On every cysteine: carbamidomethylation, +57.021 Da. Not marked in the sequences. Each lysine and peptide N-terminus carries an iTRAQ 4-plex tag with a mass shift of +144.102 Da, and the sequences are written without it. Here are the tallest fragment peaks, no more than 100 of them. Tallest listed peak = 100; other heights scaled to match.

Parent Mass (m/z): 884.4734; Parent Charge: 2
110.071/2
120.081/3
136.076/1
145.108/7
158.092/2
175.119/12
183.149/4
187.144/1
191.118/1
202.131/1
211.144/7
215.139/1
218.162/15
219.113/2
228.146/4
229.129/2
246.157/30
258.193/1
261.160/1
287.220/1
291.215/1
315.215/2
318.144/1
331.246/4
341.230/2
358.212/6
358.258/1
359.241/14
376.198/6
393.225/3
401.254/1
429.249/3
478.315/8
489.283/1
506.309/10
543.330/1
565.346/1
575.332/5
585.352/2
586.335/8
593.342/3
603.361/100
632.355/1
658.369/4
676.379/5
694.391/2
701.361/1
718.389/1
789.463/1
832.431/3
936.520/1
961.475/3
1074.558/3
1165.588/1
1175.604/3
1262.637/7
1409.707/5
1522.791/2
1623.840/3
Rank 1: TIFSTLENDPLFAR (prob. 99%)
Chemical formula: C78[13C]3H126N19[15N]O24
Calculated monoisotopic mass: 1766.9325 Da
Error: -0.1 ppm
Matched intensity: 93%
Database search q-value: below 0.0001
Protein's organism: Mus musculus
Assignments: immonium F (120.081), intact tag (145.108), y1-NH3 (158.092), y1 (175.119), int(PL-CO) (183.149), int(TL-CO) (187.144), int(FA-CO) (191.118), int(PL) (211.144), int(TL) (215.139), a1 (218.162), int(FA) (219.113), y2-H2O (228.146), y2-NH3 (229.129), b1 (246.157), int(IF) (261.160), a2 (331.246), b2-H2O (341.230), int(PLF) (358.212), b2 (359.241), y3-NH3 (376.198), y3 (393.225), int(PLFA) (429.249), a3 (478.315), y4-NH3 (489.283), b3 (506.309), a4 (565.346), b4-H2O (575.332), y5-NH3 (586.335), b4 (593.342), y5 (603.361), b5-H2O (676.379), b5 (694.391), y6-NH3 (701.361), y6 (718.389), b6-H2O (789.463), y7 (832.431), b7 (936.520), y8 (961.475), y9 (1074.558), b9 (1165.588), y10 (1175.604), b10 (1262.637), y12 (1409.707), b12 (1522.791)

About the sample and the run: The sample comes from Mus musculus. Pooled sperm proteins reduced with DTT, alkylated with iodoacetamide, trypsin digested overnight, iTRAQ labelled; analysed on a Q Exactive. Experimental condition: material: sperm; itraq mix: Cmtm4 knockout and wild type. The sample was digested using trypsin. The spectra were recorded on Q Exactive.